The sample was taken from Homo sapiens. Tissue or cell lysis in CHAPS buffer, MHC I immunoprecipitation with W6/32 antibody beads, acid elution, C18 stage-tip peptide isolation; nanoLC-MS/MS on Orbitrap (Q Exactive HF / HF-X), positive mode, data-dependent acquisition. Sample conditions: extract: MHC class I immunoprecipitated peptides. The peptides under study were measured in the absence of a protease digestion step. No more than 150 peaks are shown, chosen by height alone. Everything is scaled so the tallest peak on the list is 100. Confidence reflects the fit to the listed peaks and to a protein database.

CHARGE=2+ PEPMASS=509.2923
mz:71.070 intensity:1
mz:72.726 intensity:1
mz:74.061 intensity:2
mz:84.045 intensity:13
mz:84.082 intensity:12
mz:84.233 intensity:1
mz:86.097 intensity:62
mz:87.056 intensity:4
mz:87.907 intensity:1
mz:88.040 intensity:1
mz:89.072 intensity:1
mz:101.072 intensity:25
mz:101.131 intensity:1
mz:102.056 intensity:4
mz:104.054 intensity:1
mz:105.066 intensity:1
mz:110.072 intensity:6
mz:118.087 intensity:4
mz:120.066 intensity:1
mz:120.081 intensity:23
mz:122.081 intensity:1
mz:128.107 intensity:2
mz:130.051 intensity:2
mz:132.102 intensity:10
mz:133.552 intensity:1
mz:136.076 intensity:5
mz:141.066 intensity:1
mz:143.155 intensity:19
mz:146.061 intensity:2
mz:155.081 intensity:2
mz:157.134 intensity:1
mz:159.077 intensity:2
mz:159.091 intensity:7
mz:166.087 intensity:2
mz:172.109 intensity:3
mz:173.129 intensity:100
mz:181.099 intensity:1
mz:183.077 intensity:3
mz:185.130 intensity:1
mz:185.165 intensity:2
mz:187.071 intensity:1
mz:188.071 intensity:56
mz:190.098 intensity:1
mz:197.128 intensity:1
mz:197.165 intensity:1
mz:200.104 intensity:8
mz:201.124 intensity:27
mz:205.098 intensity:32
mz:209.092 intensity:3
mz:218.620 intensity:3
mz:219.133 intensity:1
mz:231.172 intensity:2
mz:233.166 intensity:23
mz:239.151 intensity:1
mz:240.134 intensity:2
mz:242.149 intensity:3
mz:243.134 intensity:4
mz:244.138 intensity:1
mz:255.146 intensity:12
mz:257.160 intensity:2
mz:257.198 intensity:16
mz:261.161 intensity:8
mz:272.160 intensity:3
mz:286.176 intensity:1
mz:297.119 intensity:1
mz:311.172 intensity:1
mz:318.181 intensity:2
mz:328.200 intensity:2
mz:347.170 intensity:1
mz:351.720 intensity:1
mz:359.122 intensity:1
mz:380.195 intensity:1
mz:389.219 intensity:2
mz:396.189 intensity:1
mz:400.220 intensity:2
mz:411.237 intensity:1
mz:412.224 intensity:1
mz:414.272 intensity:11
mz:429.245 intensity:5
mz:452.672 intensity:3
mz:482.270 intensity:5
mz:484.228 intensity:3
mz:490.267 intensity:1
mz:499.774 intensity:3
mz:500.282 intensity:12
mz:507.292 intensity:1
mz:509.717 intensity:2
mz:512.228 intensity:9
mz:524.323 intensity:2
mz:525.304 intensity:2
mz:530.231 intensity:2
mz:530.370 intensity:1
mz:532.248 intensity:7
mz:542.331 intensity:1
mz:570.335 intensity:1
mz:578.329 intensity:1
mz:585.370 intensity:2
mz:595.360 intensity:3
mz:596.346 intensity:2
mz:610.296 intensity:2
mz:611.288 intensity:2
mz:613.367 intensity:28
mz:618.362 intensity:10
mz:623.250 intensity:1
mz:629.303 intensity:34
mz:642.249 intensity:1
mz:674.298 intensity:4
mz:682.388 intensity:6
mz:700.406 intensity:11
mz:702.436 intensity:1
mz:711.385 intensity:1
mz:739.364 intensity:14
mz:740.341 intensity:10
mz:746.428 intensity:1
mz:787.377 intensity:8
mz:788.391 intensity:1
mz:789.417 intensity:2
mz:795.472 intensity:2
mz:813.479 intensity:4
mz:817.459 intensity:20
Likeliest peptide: SIAQKTAIW 99%
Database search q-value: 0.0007; Source protein: Anaphase-promoting complex subunit 5 (ANAPC5, Q9UJX4); Residues: 421-429; Taxon: Homo sapiens; Neutral mass: 1016.570 Da; Residues whose order the peaks leave open: S1-I2
Explained peaks:
  205.098 y1
  318.181 y2
  389.219 y3
  490.267 y4
  618.362 y5
  746.428 y6
  817.459 y7
  201.124 b2
  272.160 b3
  400.220 b4
  700.406 b7
  813.479 b8
  682.388 b7-H2O
  795.472 b8-H2O
  173.129 a2
  500.282 precursor-H2O^2
  286.176 int(TAI)
  328.200 int(AQK)
  414.272 int(KTAI)
  429.245 int(AQKT)
  74.061 imm T
  84.045 imm Q-NH3
  84.082 imm K-NH3
  86.097 imm L/I
  101.072 imm Q
  159.091 imm W